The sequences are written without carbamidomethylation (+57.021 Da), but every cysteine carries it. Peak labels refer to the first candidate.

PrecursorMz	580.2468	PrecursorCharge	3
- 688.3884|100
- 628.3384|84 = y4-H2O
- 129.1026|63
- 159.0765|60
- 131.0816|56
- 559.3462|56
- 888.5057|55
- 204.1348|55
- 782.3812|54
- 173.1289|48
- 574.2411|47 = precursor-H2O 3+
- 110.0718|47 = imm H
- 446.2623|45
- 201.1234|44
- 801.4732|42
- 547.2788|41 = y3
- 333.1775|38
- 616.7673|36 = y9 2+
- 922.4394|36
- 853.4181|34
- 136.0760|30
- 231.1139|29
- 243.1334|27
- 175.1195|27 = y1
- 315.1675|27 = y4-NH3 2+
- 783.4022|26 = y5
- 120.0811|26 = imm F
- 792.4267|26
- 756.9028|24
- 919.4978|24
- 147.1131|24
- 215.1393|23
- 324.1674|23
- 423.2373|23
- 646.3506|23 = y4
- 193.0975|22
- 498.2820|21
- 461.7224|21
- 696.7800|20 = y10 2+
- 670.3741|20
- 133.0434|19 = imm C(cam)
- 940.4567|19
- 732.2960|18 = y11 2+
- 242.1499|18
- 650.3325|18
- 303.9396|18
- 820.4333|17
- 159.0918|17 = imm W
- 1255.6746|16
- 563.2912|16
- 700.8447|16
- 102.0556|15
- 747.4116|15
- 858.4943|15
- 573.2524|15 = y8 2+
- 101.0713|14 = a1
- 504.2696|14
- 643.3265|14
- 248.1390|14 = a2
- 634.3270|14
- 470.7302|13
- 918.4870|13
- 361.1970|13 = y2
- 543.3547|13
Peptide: QFACSSCDHVWWR
Match confidence: 0.99
PTMs: only the fixed ones
Formula: C76H103N23O21S2
Calculated mass: 1737.7140 Da
Protein: Shiftless antiviral inhibitor of ribosomal frameshifting protein homolog (Shfl, Q8CAK3)
Position in protein: 109-121
Organism: Mus musculus
Observed mass: 1737.719 Da
Likely co-fragmented peptide: VSHVSTGGGASLELLEGK, charge 3, m/z 580.98; its peaks: 147.1131 (y1), 204.1348 (y2), 324.1674 (b3), 333.1775 (y3), 423.2373 (b4), 446.2623 (y4), 559.3462 (y5), 688.3884 (y6), 782.3812 (b9), 801.4732 (y7), 853.4181 (b10), 888.5057 (y8)

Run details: Derived from Mus musculus. Recorded for this sample: genotype: wild type; health: healthy. Protease for the digest: trypsin. The mass spectrometer used was Q Exactive HF-X, with HCD as the fragmentation method.